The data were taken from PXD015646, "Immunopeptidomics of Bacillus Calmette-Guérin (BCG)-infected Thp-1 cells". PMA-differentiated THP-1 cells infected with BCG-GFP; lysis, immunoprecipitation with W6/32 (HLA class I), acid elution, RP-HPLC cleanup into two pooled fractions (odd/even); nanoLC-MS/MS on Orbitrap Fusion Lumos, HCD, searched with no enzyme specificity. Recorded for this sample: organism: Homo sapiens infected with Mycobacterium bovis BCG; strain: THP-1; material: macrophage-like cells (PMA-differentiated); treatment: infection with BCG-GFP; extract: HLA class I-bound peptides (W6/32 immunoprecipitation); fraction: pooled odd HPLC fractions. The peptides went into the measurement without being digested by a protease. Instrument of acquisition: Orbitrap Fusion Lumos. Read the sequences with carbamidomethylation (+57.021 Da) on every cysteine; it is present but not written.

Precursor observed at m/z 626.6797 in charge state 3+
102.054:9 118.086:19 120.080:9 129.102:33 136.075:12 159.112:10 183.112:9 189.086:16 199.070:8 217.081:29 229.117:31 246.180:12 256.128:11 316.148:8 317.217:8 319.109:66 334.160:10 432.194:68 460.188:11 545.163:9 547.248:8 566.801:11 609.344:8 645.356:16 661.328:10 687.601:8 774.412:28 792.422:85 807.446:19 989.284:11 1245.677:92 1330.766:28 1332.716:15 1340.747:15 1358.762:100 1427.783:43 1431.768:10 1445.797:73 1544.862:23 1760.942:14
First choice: GPKGTGYIKTELISVSEV - 90%
Modified residues: none
Molecular formula: C84H140N20O28
Calculated mass: 1877.0146 Da
Mass error: +1.4 ppm
Backbone bonds with an ion: 8 of 17
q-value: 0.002
Source protein: Signal transducer and activator of transcription 1-alpha/beta (STAT1, P42224)
Observed mass: 1877.017 Da
Peak labels: y1 = 118.086, y3 = 334.160, b7 = 661.328, b8 = 774.412, b11^2 = 566.801, b12 = 1245.677, b13 = 1358.762, b14 = 1445.797, b15 = 1544.862, b17 = 1760.942, y2-H2O = 229.117, y3-H2O = 316.148, b13-H2O = 1340.747, b14-H2O = 1427.783, b16-H2O^2 = 807.446, a13 = 1330.766, internal-SE-CO = 189.086, internal-SE-H2O = 199.070, internal-SE = 217.081, E immonium = 102.054, Y immonium = 136.075